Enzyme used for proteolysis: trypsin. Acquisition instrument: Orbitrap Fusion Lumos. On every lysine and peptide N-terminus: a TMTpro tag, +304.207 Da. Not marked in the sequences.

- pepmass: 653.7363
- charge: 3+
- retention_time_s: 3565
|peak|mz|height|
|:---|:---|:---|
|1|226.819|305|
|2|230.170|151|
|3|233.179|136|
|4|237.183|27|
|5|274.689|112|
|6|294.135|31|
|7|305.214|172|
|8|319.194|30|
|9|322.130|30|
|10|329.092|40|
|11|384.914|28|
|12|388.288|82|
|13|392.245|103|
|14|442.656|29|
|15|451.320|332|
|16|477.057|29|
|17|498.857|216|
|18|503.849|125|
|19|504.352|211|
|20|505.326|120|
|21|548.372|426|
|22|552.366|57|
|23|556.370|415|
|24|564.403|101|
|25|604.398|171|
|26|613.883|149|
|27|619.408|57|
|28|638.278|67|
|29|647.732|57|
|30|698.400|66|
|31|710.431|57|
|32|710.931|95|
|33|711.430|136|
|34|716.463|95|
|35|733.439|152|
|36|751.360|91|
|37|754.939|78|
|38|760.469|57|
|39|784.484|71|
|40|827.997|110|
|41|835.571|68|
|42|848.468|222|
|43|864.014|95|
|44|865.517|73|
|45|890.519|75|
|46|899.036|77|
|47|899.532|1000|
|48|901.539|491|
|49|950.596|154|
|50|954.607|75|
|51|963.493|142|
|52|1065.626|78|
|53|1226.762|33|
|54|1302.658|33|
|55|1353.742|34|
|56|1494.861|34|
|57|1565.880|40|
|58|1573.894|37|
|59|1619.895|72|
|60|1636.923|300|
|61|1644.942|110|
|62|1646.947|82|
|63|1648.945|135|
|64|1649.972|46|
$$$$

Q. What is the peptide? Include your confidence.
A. SLVEN(+0.98)DKLK, firm, 99%

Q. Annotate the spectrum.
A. 556.370 is y4^2+, 451.320 is y1, 848.468 is b5, 498.857 is y3^2+, 305.214 is intact tag, 604.398 is b3, 733.439 is b4, 613.883 is y5^2+, 963.493 is b6, 505.326 is b2, 392.245 is b1, 564.403 is y2, 754.939 is b8^2+, 784.484 is y8^2+, 698.400 is b7^2+, 647.732 is precursor-H2O^3+, 1226.762 is y5

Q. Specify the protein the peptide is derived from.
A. Phosphoglycerate kinase (pgk, P62410), residues 242 to 250.

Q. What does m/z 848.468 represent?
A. The ion at m/z 848.468 is b5, corresponding to the first 5 residues (SLVEN), charge 1+.

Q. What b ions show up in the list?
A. b1, b2, b3, b4, b5, b6, b7 and b8.

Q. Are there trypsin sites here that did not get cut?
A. 1 left uncut: after K7.